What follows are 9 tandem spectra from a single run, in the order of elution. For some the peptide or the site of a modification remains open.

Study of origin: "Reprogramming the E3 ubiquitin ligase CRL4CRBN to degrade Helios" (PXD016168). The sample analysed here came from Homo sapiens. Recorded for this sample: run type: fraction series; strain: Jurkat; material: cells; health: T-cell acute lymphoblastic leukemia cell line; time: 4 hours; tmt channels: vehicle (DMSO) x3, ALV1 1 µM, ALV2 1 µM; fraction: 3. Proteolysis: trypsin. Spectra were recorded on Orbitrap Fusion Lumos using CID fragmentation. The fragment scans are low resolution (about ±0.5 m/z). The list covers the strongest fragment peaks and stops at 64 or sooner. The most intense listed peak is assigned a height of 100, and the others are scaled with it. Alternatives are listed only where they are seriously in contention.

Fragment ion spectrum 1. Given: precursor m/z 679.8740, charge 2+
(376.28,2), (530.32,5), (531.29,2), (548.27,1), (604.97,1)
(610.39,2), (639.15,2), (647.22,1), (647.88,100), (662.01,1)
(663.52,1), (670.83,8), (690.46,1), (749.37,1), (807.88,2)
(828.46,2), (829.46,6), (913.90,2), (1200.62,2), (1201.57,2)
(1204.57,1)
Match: [TMT6plex]-YM[Oxidation]ENLSK[TMT6plex] (75%); else [TMT6plex]-M[Oxidation]PTSSSFK[TMT6plex] (10%)
More than one sequence is compatible with the scan.
Labelled peaks under the best match:
  376.28 y1 +K[TMT6plex]
  670.83 p-H2O²⁺

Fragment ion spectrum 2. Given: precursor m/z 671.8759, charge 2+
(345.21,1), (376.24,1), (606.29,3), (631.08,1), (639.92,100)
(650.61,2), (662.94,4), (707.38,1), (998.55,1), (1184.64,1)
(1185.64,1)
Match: [TMT6plex]-DAYQM[Oxidation]LK[TMT6plex] (90%)
Calculated mass: 1341.7368 Da
Intensity explained: 7%
Labelled peaks:
  376.24 y1 +K[TMT6plex]
  345.21 b1 +[TMT6plex]-D
  707.38 b4 +AYQ
  662.94 p-H2O²⁺

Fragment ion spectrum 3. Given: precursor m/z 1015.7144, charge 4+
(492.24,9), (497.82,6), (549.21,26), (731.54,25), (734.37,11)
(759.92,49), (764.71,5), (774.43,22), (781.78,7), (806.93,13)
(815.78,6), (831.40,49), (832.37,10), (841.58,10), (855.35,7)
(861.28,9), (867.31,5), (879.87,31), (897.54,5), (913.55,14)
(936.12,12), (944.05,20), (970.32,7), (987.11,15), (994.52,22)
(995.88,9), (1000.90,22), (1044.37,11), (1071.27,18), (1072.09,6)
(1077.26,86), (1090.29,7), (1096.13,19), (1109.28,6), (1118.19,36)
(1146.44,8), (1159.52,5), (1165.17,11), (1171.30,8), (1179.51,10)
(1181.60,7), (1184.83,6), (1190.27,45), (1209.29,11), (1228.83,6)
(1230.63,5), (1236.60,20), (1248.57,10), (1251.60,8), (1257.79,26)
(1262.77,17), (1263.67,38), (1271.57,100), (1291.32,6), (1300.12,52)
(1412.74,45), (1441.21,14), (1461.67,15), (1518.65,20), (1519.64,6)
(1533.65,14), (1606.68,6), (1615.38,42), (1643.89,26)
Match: [TMT6plex]-QPSGGQIHTGMGSYQQNSM[Oxidation]GSYGPQGGQYGPQGGYPR (98%)
Calculated mass: 4058.8227 Da
Intensity explained: 69%
Labelled peaks:
  492.24 y4
  549.21 y5 +G
  774.43 y7 +PQ
  831.40 y8 +G
  994.52 y9 +Y
  497.82 y9²⁺
  1179.51 y11 +GQ
  1236.60 y12 +G
  1461.67 y14 +PQ
  731.54 y14²⁺
  1518.65 y15 +G
  759.92 y15²⁺
  841.58 y16²⁺ +Y
  913.55 y18²⁺ +GS
  987.11 y19²⁺ +M[Oxidation]
  897.54 b7
  734.37 b13²⁺
  879.87 b15²⁺ +YQ
  944.05 b16²⁺ +Q
  1000.90 b17²⁺ +N
  1044.37 b18²⁺ +S
  1118.19 b19²⁺ +M[Oxidation]
  1146.44 b20²⁺ +G
  1190.27 b21²⁺ +S
  1271.57 b22²⁺ +Y
  1300.12 b23²⁺ +G
  1412.74 b25²⁺ +PQ
  1441.21 b26²⁺ +G
  1533.65 b28²⁺ +GQ
  1615.38 b29²⁺ +Y
  1643.89 b30²⁺ +G
  1262.77 b22-H2O²⁺
  832.37 y8 iso1
  1519.64 y15 iso1

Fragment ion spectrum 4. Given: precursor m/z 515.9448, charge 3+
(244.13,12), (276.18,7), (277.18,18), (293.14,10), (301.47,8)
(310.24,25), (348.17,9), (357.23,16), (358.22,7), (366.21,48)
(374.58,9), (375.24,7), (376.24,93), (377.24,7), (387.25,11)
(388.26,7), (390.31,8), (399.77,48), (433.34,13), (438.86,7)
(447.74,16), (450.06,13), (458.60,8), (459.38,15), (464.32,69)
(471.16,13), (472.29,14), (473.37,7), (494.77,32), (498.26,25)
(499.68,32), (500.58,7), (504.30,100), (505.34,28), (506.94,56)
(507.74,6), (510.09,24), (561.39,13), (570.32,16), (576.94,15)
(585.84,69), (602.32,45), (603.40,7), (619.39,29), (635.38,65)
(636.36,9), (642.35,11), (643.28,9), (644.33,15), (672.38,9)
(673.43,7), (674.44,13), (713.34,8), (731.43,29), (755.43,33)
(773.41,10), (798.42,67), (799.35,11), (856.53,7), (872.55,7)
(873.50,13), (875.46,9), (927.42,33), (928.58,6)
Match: [TMT6plex]-LEYYENEK[TMT6plex] (99%)
Calculated mass: 1544.8128 Da
Intensity explained: 50%
Labelled peaks:
  376.24 y1 +K[TMT6plex]
  505.34 y2 +E
  619.39 y3 +N
  310.24 y3²⁺
  374.58 y4²⁺ +E
  602.32 y7²⁺ +EYY
  472.29 b2 +[TMT6plex]-LE
  635.38 b3 +Y
  798.42 b4 +Y
  399.77 b4²⁺
  927.42 b5 +E
  464.32 b5²⁺
  585.84 b7²⁺ +NE
  731.43 y4-NH3
  576.94 b7-H2O²⁺
  510.09 p-H2O³⁺
  377.24 y1 iso1
  636.36 b3 iso1
  799.35 b4 iso1
  928.58 b5 iso1

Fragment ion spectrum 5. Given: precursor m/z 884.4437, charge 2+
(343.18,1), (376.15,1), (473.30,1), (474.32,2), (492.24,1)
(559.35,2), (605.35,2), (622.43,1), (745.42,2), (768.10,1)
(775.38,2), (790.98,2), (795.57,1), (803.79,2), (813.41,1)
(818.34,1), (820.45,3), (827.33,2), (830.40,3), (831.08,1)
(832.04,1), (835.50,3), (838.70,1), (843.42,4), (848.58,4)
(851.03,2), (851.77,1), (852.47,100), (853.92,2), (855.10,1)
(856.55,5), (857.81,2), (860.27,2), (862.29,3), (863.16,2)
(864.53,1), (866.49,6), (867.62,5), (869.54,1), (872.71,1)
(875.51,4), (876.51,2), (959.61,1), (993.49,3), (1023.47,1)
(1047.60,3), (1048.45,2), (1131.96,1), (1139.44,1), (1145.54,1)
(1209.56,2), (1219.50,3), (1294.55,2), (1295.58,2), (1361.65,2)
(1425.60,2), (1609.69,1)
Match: [TMT6plex]-LSEGEFTPEM[Oxidation]QVR (90%)
Calculated mass: 1766.8712 Da
Intensity explained: 4%
Labelled peaks:
  775.38 y6
  993.49 b7
  1219.50 b9 +PE

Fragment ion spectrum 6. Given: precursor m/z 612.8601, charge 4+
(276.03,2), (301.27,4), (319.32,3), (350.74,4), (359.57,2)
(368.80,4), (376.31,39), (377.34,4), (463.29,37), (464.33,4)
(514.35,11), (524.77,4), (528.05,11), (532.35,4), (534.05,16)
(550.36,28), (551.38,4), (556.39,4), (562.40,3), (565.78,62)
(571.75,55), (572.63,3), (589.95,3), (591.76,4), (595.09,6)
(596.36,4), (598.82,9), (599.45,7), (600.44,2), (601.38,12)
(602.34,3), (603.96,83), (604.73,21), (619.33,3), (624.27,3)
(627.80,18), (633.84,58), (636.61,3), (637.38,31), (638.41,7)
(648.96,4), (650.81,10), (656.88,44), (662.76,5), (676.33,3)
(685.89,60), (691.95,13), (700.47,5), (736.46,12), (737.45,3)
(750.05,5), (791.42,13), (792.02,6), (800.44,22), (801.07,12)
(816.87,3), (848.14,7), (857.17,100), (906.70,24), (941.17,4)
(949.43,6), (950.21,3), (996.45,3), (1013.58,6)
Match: [TMT6plex]-K[TMT6plex]PLIQEESDTIVSSSK[TMT6plex] (98%)
Calculated mass: 2447.4092 Da
Intensity explained: 36%
Labelled peaks:
  376.31 y1 +K[TMT6plex]
  463.29 y2 +S
  550.36 y3 +S
  637.38 y4 +S
  736.46 y5 +V
  648.96 b7²⁺
  750.05 b9²⁺ +SD
  800.44 b10²⁺ +T
  857.17 b11²⁺ +I
  906.70 b12²⁺ +V
  532.35 y3-H2O
  619.33 y4-H2O
  791.42 b10-H2O²⁺
  377.34 y1 iso1
  464.33 y2 iso1
  551.38 y3 iso1
  638.41 y4 iso1
  737.45 y5 iso1

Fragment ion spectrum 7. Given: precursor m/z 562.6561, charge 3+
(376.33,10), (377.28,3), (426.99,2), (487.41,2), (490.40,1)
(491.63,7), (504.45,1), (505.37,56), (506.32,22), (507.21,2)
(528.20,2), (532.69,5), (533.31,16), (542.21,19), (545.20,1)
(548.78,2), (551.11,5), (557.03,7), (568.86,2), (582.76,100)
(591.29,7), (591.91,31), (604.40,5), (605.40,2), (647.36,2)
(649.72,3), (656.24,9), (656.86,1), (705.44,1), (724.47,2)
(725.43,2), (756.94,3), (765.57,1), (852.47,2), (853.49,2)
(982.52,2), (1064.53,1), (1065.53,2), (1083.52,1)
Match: [TMT6plex]-FIAYQETVEK[TMT6plex] (99%)
Calculated mass: 1684.9442 Da
Intensity explained: 73%
Labelled peaks:
  376.33 y1 +K[TMT6plex]
  505.37 y2 +E
  604.40 y3 +V
  852.47 b5
  426.99 b5²⁺
  491.63 b6²⁺ +E
  542.21 b7²⁺ +T
  591.29 b8²⁺ +V
  656.24 b9²⁺ +E
  1065.53 b7-NH3
  582.76 b8-H2O²⁺
  557.03 p-H2O³⁺
  506.32 y2 iso1
  605.40 y3 iso1

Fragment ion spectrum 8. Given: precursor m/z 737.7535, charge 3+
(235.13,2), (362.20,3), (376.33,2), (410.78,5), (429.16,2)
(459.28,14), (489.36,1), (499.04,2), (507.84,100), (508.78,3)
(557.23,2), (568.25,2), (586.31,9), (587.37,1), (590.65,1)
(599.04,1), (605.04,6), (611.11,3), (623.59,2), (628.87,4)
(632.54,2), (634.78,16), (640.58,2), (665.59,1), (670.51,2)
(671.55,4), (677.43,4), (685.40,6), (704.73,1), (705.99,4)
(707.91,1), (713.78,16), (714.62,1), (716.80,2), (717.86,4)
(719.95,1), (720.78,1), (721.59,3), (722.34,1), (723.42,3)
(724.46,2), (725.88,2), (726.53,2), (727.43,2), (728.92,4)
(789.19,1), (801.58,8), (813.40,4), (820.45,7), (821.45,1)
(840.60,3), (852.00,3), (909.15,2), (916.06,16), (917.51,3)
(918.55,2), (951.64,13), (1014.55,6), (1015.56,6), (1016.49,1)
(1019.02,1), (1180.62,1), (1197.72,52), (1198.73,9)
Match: [TMT6plex]-ILTLGLNQDPPPHPSNLR (99%)
Calculated mass: 2210.2374 Da
Intensity explained: 59%
Labelled peaks:
  586.31 y5
  723.42 y6 +H
  362.20 y6²⁺
  820.45 y7 +P
  410.78 y7²⁺
  917.51 y8 +P
  459.28 y8²⁺
  1014.55 y9 +P
  507.84 y9²⁺
  670.51 b4
  840.60 b6 +GL
  1197.72 b9 +NQD
  813.40 b13²⁺
  568.25 y5-H2O
  677.43 y12-H2O²⁺
  587.37 y5 iso1
  724.46 y6 iso1
  821.45 y7 iso1
  918.55 y8 iso1
  1198.73 b9 iso1

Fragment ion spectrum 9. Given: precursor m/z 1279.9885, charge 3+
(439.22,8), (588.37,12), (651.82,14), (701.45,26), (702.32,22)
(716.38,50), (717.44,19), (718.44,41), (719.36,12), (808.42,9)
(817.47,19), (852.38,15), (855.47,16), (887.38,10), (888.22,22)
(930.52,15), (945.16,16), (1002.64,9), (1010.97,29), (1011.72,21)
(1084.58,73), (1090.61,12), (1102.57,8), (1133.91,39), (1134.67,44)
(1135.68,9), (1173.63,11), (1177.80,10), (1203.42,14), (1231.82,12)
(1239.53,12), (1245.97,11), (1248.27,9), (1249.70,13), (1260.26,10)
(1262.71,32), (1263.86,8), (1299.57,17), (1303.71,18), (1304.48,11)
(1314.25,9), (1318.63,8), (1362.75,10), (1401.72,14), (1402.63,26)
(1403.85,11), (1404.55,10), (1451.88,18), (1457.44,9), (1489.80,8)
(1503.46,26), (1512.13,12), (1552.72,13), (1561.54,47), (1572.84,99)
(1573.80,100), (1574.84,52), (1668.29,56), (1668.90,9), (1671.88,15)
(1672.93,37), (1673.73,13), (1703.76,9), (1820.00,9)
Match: [TMT6plex]-SSLAQPQMMVVSDVADMFVPLLDGFLVNVNESR (90%)
Calculated mass: 3836.9354 Da
Intensity explained: 43%
Labelled peaks:
  718.44 y6
  817.47 y7 +V
  930.52 y8 +L
  1134.67 y10 +GF
  1249.70 y11 +D
  1362.75 y12 +L
  1572.84 y14 +PL
  1671.88 y15 +V
  1318.63 y24²⁺
  588.37 b4
  716.38 b5 +Q
  1401.72 b11
  945.16 b16²⁺
  1010.97 b17²⁺ +M
  1133.91 b19²⁺ +FV
  701.45 y6-NH3 or b11²⁺
  717.44 b5 iso1
  719.36 y6 iso1
  1135.68 y10 iso1
  1573.80 y14 iso1